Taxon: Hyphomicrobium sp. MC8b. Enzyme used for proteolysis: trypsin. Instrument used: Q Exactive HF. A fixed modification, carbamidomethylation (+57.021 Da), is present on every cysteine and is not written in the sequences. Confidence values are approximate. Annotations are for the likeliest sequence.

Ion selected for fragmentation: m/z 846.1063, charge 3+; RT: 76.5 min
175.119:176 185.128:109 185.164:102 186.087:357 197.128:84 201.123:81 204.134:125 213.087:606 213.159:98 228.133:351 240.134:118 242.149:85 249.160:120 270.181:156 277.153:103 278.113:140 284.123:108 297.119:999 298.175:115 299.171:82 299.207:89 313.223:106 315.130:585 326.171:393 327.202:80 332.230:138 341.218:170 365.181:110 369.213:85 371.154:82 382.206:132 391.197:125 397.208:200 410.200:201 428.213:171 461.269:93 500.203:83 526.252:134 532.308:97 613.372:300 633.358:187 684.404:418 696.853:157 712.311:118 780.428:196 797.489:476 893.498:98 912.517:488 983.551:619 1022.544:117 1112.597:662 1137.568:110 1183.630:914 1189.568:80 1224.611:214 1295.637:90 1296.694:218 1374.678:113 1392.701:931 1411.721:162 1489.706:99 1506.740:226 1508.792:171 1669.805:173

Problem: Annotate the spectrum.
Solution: 204.134 y(2) +GK, 332.230 y(3) +K, 461.269 y(4) +E, 532.308 y(5) +A, 633.358 y(6) +T, 780.428 y(7) +F, 893.498 y(8) +L, 1022.544 y(9) +E, 1137.568 y(10) +D, 1224.611 y(11) +S, 1295.637 y(12) +A, 1392.701 y(13) +P, 696.853 y(13)++, 1506.740 y(14) +N, 1669.805 y(15) +Y, 315.130 b(3) +EGQ, 428.213 b(4) +L, 382.206 y(7)-NH3++, 1374.678 y(13)-H2O, 1489.706 y(14)-NH3, 297.119 b(3)-H2O, 410.200 b(4)-H2O, 228.133 internal VAG, 270.181 internal GVI, 299.171 internal GQL, 327.202 internal VAGV, 341.218 internal QLV, 371.154 internal PASD, 391.197 internal IYN

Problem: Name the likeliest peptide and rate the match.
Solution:
- EGQLVAGVIYNPASDELFTAEKGK	99%